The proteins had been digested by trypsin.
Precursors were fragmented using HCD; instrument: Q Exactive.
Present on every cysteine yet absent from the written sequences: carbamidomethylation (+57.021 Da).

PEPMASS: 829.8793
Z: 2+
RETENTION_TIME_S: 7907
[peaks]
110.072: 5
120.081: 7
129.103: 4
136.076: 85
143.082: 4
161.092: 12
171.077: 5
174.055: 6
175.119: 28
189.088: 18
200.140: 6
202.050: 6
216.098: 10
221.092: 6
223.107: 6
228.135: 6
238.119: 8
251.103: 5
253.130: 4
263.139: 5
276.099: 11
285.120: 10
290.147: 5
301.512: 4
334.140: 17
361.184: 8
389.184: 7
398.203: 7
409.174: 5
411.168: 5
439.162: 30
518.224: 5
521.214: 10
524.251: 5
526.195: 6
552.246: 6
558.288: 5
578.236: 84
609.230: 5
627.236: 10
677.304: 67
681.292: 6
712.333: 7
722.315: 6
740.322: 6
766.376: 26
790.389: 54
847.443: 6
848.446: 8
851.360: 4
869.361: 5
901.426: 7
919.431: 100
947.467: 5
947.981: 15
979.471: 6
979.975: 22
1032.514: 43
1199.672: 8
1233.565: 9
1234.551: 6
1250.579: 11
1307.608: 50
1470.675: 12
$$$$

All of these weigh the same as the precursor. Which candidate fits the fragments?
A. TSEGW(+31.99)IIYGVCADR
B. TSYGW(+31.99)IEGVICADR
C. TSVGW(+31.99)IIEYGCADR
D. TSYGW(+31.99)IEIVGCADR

Chosen: D (TSYGW(+31.99)IEIVGCADR).

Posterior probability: 90%
Peak identities: y8 (919.431), immonium Y (136.076), y5 (578.236), y6 (677.304), y7 (790.389), y11 (1307.608), y9 (1032.514), internal-YGW(+31.99) (439.162), y1 (175.119), b2 (189.088), b3-H2O (334.140), a2 (161.092), y12 (1470.675), y10 (1250.579), internal-GW(+31.99) (276.099), b5 (627.236), y4 (521.214), y10-NH3 (1233.565), y3 (361.184), internal-GW(+31.99)I (389.184), y8-H2O (901.426), a6 (712.333), internal-YGW(+31.99)I (552.246), internal-YG (221.092), internal-SY-CO (223.107), b6-H2O (722.315), b6 (740.322), internal-SYGW(+31.99) (526.195), y2 (290.147), internal-SY (251.103), b5-H2O (609.230), b4 (409.174), b2-H2O (171.077), b7 (869.361), internal-GW(+31.99)IE (518.224), b7-H2O (851.360)